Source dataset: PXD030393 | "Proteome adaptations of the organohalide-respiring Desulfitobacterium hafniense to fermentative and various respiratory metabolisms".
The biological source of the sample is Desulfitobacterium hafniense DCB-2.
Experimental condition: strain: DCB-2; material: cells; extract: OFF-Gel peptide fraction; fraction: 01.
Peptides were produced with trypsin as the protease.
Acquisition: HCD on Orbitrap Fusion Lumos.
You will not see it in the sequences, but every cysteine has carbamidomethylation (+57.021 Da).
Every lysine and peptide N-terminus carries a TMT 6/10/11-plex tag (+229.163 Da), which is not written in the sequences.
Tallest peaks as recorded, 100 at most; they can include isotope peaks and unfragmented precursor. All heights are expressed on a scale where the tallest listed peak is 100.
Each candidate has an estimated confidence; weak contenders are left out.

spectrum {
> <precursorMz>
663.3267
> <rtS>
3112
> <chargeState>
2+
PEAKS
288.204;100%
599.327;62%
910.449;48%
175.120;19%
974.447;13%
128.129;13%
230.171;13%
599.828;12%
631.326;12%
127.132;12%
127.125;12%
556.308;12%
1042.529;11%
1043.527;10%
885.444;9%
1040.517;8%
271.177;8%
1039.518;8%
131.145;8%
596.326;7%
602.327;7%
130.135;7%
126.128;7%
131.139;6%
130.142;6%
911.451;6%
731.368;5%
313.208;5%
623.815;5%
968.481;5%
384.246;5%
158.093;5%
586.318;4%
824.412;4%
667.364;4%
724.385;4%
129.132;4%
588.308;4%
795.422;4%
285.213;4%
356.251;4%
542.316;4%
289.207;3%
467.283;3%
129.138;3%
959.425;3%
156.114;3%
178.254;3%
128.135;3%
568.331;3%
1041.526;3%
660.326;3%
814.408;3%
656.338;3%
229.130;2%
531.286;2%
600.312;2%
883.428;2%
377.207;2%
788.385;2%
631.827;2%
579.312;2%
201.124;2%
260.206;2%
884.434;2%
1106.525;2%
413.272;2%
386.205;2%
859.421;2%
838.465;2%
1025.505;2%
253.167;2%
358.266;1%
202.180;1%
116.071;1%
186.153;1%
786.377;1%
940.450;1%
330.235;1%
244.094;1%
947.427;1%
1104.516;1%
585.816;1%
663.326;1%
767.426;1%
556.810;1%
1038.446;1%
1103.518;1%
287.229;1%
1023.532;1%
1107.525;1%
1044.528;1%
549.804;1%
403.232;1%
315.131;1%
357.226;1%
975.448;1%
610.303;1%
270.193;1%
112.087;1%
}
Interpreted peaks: y1 = 175.120 | y2 = 288.204 | y3 = 403.232 | y5 = 531.286 | y6 = 602.327 | y7 = 731.368 | b1 = 377.207 | b8 = 1038.446 | y1-NH3 = 158.093 | y2-H2O = 270.193 | y2-NH3 = 271.177 | y3-NH3 = 386.205 | y8-CH4SO = 814.408 | y9-CH4SO = 885.444 | b2-CH4SO = 384.246 | b4-CH4SO = 660.326 | b6-CH4SO = 788.385 | b7-CH4SO = 859.421 | b8-CH4SO = 974.447 | parent-CH4SO++ = 631.326 | parent++ = 663.326 | internal GAD = 244.094 | internal AGAD = 315.131 | immonium R-NH3 = 112.087 | intact tag = 230.171 | reporter = 126.128 | reporter = 127.125 | reporter = 127.132 | reporter = 128.129 | reporter = 128.135 | reporter = 129.132 | reporter = 129.138 | reporter = 130.135 | reporter = 130.142 | reporter = 131.139 | reporter = 131.145 | y2 isotope = 289.207 | parent-CH4SO++ isotope = 631.827 | b8-CH4SO isotope = 975.448
What it could be:
1) M[Oxidation]AM[Oxidation]EAGADLR, 0.99
Mods: oxidation on M1 and oxidation on M3; Calculated monoisotopic mass: 1324.6318 Da; Backbone bonds with an ion: 7 of 9; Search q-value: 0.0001; Residues whose order the peaks leave open: A2-M3, G6-A7